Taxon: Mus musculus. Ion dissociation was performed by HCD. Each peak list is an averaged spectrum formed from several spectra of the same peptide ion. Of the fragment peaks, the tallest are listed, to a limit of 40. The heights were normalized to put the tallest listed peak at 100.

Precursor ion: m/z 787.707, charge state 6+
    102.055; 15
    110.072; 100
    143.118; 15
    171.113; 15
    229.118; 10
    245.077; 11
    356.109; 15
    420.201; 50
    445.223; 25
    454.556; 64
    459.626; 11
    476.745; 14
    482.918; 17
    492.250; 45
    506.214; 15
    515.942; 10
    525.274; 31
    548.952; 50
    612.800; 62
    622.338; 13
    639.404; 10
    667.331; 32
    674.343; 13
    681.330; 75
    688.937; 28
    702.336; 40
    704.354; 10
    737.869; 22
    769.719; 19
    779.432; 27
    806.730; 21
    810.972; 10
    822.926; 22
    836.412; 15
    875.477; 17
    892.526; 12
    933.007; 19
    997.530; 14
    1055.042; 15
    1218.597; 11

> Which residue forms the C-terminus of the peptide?
Residue: arginine (R).

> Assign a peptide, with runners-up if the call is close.
* [+144.1021]-C[+57.0215]GSGPVHISGQHLVAVEEDAES[+79.9663]EDEDEEDVK[+144.1021]LLGMSGK[+144.1021]R - 0.99

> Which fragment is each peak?
ion	m/z
y6	779.43
y9^2	639.40
y10^2	688.94
y10^3	459.63
y12^2	810.97
y14^2	933.01
y14^3	622.34
y15^2	997.53
y16^2	1055.04
b4	506.21
b6	702.34
b7^2	420.20
b8^2	476.75
b11^2	612.80
b12^2	681.33
b12^3	454.56
b13^2	737.87
b13^3	492.25
b14^3	525.27
b15^2	822.93
b15^3	548.95
y19-H3PO4^2	1218.60
a6	674.34
int(VA-CO)	143.12
int(VA)	171.11
int(VE)	229.12
int(ED)	245.08
imm E	102.06
imm H	110.07

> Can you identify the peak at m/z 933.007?
m/z 933.007 = y14^2; the last 14 residues (DEEDVKLLGMSGKR), charge 2+.